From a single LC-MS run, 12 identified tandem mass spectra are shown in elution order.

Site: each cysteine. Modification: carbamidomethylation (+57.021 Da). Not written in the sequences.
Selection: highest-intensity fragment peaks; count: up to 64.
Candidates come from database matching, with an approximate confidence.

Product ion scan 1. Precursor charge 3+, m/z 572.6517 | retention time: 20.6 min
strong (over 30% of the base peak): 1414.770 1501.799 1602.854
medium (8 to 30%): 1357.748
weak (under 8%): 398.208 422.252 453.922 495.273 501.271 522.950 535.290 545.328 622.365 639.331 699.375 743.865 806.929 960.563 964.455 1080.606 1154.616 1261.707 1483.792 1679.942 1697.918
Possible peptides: {"ITSGPGDKPQITVQFK": "90%"}
Cleavages seen: 6 of 15
Observed mass: 1714.933 Da
What each peak is: y14 at 1501.80, y15 at 1602.85, y13 at 1414.77, y12 at 1357.75, y8 at 960.56, y5 at 622.37, y14-18 at 1483.79, y14^3+ at 501.27, y13-17^2+ at 699.38, b13-17^2+ at 639.33

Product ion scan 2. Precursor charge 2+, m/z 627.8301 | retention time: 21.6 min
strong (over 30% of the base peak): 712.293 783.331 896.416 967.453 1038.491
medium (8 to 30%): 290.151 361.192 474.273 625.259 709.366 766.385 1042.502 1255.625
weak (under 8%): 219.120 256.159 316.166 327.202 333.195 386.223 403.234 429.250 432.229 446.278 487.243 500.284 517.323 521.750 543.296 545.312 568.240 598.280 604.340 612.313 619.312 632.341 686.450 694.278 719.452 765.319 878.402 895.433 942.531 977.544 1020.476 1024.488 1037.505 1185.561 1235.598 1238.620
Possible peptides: {"LVFEGPPENPR": "90%"}
Cleavages seen: 5 of 10
Observed mass: 1253.646 Da
What each peak is: y7 at 766.39, y9 at 1042.50, y6 at 709.37, y8 at 895.43, y5 at 612.31, p-17^2+ at 619.31, y9-18 at 1024.49, y8-17 at 878.40, y9^2+ at 521.75
Another precursor seems to contribute: AFAAIASGYDDR, 2+, precursor 628.80. Ions: b3 at 290.15, b5 at 474.27, b6 at 545.31, y4 at 568.24, y5 at 625.26, b7 at 632.34, y6 at 712.29, y7 at 783.33, y8 at 896.42, b10 at 967.45, y10 at 1038.49, y11 at 1185.56

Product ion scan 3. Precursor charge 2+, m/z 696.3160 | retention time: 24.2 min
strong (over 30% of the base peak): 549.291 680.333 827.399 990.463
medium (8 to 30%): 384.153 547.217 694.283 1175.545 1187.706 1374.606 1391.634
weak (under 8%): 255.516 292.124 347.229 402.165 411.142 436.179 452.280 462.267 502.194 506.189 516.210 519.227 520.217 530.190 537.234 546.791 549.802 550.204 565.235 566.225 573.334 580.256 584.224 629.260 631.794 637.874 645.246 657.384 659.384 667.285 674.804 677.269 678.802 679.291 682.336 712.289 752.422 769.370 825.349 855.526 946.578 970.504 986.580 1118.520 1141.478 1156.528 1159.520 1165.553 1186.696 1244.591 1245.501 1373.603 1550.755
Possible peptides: {"ESGQYFMSDSLK": "99%"}
Cleavages seen: 9 of 11
Observed mass: 1390.617 Da
What each peak is: y7 at 827.40, y8 at 990.46, y6 at 680.33, y5 at 549.29, b4-18 at 384.15, y10 at 1175.55, b5-18 at 547.22, b6-18 at 694.28, b5 at 565.24, y9 at 1118.52, y11^2+ at 631.79, b11 at 1245.50, b6 at 712.29, b4 at 402.17, y3 at 347.23, a5 at 537.23

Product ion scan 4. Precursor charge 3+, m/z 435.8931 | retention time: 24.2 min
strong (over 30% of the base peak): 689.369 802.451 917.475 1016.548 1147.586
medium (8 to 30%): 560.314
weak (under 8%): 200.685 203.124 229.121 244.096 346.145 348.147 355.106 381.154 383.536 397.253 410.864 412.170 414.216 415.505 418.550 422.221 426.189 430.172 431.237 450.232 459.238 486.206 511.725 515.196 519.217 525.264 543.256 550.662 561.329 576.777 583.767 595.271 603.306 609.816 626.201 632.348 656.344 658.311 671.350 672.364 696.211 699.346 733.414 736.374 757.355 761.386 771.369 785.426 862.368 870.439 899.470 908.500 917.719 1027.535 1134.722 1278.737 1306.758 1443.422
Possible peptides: {"SAMVDLEYHLK": "99%"}
Cleavages seen: 8 of 10
Observed mass: 1304.657 Da
What each peak is: y7 at 917.48, y8 at 1016.55, y9 at 1147.59, y6 at 802.45, y5 at 689.37, y4 at 560.31, internal MVD at 346.15, y3 at 397.25, internal DL at 229.12, y7-18 at 899.47, y6-17 at 785.43, y7^2+ at 459.24, y10^2+ at 609.82, y5-18 at 671.35, b5-18 at 486.21, y7-18^2+ at 450.23, internal LEYH at 543.26, internal YHL at 414.22, internal EYH at 430.17

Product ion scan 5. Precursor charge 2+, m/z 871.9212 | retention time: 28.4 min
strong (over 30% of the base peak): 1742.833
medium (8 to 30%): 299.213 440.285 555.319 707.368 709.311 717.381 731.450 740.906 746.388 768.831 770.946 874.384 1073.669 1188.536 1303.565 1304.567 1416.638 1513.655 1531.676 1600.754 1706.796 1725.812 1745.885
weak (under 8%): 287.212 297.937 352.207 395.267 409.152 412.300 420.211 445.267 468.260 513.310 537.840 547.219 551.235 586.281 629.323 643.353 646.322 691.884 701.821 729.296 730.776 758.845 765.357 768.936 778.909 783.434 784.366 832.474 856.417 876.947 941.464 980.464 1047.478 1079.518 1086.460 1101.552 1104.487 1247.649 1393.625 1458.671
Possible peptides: {"AAAILDSCFSSTVSADK": "99%"}
Cleavages seen: 8 of 16
Observed mass: 1741.828 Da
What each peak is: p at 1742.83, y13 at 1416.64, y15 at 1600.75, y11 at 1188.54, b6 at 555.32, y12 at 1303.57, b5 at 440.29, y7 at 707.37, y14^2+ at 765.36, y9 at 941.46, y4 at 420.21, b8-18 at 784.37

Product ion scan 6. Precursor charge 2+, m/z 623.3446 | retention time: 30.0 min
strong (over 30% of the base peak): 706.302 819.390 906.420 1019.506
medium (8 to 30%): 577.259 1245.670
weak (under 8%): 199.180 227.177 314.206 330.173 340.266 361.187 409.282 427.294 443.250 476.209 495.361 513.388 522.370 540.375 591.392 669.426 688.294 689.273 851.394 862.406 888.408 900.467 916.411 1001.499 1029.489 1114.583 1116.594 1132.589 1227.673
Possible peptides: {"LLLSLETDADR": "99%"}
Cleavages seen: 8 of 10
Observed mass: 1244.675 Da
What each peak is: y8 at 906.42, y9 at 1019.51, y7 at 819.39, y6 at 706.30, y5 at 577.26, p at 1245.67, y10 at 1132.59, y9-18 at 1001.50, y6-18 at 688.29, b4-18 at 409.28, b4 at 427.29, y4 at 476.21, y8-18 at 888.41, b2 at 227.18, y10-18 at 1114.58, b3 at 340.27, y3 at 361.19, internal LSLE at 443.25, y6-17 at 689.27, b5-18 at 522.37, a2 at 199.18, b6 at 669.43, b5 at 540.38

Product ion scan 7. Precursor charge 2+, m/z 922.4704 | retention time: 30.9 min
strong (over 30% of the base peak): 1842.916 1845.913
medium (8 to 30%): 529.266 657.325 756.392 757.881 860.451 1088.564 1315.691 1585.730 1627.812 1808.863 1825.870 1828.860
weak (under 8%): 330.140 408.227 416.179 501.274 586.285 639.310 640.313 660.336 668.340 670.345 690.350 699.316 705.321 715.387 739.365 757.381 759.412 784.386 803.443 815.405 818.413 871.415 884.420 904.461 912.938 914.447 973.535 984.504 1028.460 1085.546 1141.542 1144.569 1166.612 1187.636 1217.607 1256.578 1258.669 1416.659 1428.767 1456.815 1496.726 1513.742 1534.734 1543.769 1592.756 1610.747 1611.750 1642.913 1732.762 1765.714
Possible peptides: {"SNVDLGAVDITVESTPAR": "99%"}
Cleavages seen: 9 of 17
Observed mass: 1842.926 Da
What each peak is: y10 at 1088.56, b8 at 756.39, y13 at 1315.69, y8 at 860.45, b7 at 657.33, b5 at 529.27, y11 at 1187.64, y12 at 1258.67, y6 at 660.34, b10 at 984.50, y9 at 973.54, y7 at 759.41, b9 at 871.42, b4 at 416.18, b6 at 586.29, b8-17 at 739.37, b11 at 1085.55, y14 at 1428.77, b12-18 at 1166.61, b7-18 at 639.31

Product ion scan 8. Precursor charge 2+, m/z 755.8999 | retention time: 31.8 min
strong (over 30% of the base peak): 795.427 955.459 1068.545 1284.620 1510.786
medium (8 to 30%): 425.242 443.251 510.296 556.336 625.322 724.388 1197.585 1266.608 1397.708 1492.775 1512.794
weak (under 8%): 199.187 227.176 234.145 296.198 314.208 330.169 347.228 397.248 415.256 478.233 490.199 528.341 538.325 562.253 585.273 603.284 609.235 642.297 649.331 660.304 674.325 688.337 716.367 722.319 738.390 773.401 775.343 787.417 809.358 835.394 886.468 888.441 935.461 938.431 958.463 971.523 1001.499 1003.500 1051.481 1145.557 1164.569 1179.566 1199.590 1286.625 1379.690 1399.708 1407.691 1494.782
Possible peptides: {"ILSEICAVDYISK": "99%"}
Cleavages seen: 11 of 12
Protein match: NADH dehydrogenase subunit 9 (nad9, A0A222AK38)
Protein's organism: Phytophthora nicotianae
Observed mass: 1509.785 Da
What each peak is: p at 1510.79, y8 at 955.46, y11 at 1284.62, y9 at 1068.55, y7 at 795.43, y12 at 1397.71, y5 at 625.32, b4 at 443.25, y6 at 724.39, y10 at 1197.59, b5 at 556.34, y4 at 510.30, y11-18 at 1266.61, b4-18 at 425.24, a5 at 528.34, b6 at 716.37, internal LSE at 330.17, y12-18 at 1379.69, y8-17 at 938.43, b3 at 314.21, b10 at 1164.57, b8 at 886.47, b9 at 1001.50, a4 at 415.26, b2 at 227.18, b5-18 at 538.33, y3 at 347.23, y2 at 234.15, y8^2+ at 478.23, internal SEIC at 490.20, y10-18 at 1179.57, b3-18 at 296.20

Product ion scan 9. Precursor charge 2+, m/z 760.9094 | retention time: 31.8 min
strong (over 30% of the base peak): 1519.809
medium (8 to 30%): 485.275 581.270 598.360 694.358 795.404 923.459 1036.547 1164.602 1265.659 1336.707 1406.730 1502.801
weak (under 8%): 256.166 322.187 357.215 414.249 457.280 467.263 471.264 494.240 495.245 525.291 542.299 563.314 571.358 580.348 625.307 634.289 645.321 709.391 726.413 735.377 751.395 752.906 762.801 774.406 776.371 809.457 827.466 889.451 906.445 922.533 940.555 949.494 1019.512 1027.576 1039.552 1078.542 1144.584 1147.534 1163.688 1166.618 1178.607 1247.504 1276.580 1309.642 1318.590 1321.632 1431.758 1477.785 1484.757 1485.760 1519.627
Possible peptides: {"ALATQLQTLSGDFR": "99%"}
Cleavages seen: 10 of 13
Observed mass: 1519.804 Da
What each peak is: y8 at 923.46, y7 at 795.40, y9 at 1036.55, y5 at 581.27, y6 at 694.36, y11 at 1265.66, y10 at 1164.60, y12 at 1336.71, b6 at 598.36, b5 at 485.28, b8 at 827.47, y8-17 at 906.45, y13-18 at 1431.76, b7 at 726.41, b9 at 940.56, b8-18 at 809.46, b4 at 357.22, b10 at 1027.58, b9-18 at 922.53, y9-17 at 1019.51, b5-18 at 467.26, y4 at 494.24, b7-17 at 709.39, a5 at 457.28, y2 at 322.19, b6-18 at 580.35, b3 at 256.17

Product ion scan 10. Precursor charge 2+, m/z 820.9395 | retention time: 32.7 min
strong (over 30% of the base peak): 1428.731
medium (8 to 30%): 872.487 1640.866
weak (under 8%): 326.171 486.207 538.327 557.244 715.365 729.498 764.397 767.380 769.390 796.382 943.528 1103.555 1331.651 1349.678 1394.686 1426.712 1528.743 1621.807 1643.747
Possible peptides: {"LVPDICAPLSEASIR": "90%"}
Cleavages seen: 6 of 14
Observed mass: 1639.864 Da
What each peak is: y13 at 1428.73, p at 1640.87, y8 at 872.49, y10 at 1103.56, y9 at 943.53, internal PDICA at 557.24, b7 at 769.39, b5 at 538.33, y14^2+ at 764.40, y12 at 1331.65, internal PDIC at 486.21, internal PDI at 326.17

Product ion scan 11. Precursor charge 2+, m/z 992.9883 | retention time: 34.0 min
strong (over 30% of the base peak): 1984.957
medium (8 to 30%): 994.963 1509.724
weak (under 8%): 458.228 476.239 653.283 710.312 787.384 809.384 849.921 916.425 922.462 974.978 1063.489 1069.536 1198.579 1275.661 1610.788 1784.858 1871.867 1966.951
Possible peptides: {"ISSSTPDVEFLVGAEYDR": "99%"}
Cleavages seen: 10 of 17
Observed mass: 1983.962 Da
What each peak is: p at 1984.96, y13 at 1509.72, y6 at 710.31, y7 at 809.38, b5-18 at 458.23, y10 at 1198.58, b8 at 787.38, y8 at 922.46, b5 at 476.24, y9 at 1069.54, y16 at 1784.86, y14 at 1610.79, b9 at 916.43, y17 at 1871.87, b12 at 1275.66, y5 at 653.28, b10 at 1063.49

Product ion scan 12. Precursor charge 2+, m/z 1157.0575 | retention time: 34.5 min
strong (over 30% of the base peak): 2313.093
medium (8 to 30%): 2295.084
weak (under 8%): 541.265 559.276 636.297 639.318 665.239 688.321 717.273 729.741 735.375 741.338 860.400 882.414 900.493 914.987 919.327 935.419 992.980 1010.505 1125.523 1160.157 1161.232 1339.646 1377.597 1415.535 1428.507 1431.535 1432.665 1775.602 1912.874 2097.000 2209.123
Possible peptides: {"TDLASAEATNTLDQFVSDSATR": "99%"}
Cleavages seen: 11 of 21
Observed mass: 2312.100 Da
What each peak is: p at 2313.09, y6 at 636.30, b7 at 688.32, y18 at 1912.87, y9 at 1010.51, y7 at 735.38, y12 at 1339.65, y8 at 882.41, b9 at 860.40, y10 at 1125.52, b8-18 at 741.34, y20 at 2097.00, b6-18 at 541.27, b6 at 559.28

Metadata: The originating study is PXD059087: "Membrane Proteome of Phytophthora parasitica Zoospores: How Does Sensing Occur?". Sample species: Phytophthora nicotianae. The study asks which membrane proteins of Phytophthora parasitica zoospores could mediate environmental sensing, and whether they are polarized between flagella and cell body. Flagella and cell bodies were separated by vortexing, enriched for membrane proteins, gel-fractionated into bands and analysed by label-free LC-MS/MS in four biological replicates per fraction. Flagella and cell bodies separated, membrane proteins enriched (Mem-PER kit), SDS-PAGE gel bands trypsin-digested, C18 desalted; nanoElute C18 Aurora column, timsTOF Pro, positive DDA-PASEF, PEAKS label-free quantification. Conditions of this sample: material: zoospore flagella membrane fraction; time: zoospore stage; medium: V8 liquid medium, then 2% water agar for 7 days, zoospores released in water; extract: membrane-enriched (Mem-PER), SDS-PAGE gel band in-gel tryptic digest. Digested with trypsin. Spectra from timsTOF Pro.